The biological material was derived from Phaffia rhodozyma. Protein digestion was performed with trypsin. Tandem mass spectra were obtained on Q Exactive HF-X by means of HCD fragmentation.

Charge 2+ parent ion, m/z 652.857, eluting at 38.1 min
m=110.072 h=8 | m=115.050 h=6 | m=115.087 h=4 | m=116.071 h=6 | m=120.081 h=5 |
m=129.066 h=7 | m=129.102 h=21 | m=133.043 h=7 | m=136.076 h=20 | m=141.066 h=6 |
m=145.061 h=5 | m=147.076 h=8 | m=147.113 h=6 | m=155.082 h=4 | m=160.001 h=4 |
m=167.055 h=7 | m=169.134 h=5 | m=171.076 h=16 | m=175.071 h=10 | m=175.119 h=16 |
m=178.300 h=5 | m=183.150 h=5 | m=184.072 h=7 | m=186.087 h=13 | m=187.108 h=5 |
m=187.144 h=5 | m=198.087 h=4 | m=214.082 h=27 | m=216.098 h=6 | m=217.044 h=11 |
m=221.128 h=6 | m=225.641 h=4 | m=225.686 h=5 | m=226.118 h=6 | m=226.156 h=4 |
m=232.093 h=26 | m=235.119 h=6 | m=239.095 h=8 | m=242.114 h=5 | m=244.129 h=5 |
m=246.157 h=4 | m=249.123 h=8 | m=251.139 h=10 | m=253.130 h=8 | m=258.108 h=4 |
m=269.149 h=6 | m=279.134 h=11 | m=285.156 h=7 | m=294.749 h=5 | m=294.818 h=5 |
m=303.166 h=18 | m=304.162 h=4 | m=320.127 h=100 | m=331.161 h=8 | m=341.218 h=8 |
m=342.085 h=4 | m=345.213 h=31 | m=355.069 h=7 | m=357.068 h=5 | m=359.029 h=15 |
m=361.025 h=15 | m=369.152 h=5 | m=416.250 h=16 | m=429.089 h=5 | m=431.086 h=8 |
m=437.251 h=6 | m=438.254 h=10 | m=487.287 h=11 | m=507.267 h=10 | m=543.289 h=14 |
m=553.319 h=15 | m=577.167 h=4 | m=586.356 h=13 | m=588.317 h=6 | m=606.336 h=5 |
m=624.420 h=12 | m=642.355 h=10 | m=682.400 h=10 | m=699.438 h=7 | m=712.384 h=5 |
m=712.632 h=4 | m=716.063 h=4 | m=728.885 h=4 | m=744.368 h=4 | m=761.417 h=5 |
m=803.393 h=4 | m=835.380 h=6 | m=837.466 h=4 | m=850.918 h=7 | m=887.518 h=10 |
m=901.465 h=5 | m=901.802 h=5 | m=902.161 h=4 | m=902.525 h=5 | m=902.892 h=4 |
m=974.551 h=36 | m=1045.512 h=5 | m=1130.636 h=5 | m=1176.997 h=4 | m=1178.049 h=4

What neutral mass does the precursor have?
Result 1303.699 Da; calc: (m/z − 1.00728) × 2.

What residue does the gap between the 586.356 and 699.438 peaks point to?
Gap: 113.082 | Match: leucine or isoleucine (L/I) | Residue mass: 113.084

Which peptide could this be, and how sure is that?
SSGVSSTIVAAPTK - firm, 99%

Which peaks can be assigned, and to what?
147.113 [y1+ +K]; 345.213 [y3+ +PT]; 416.250 [y4+ +A]; 487.287 [y5+ +A]; 586.356 [y6+ +V]; 699.438 [y7+ +I]; 887.518 [y9+ +ST]; 974.551 [y10+ +S]; 1130.636 [y12+ +GV]; 175.071 [b2+ +SS]; 232.093 [b3+ +G]; 331.161 [b4+ +V]; 129.102 [y1-H2O+]; 341.218 [y7-H2O++]; 214.082 [b3-H2O+]; 147.076 [a2+]; 303.166 [a4+]; 226.118 [internal SGV-H2O]; 244.129 [internal SGV]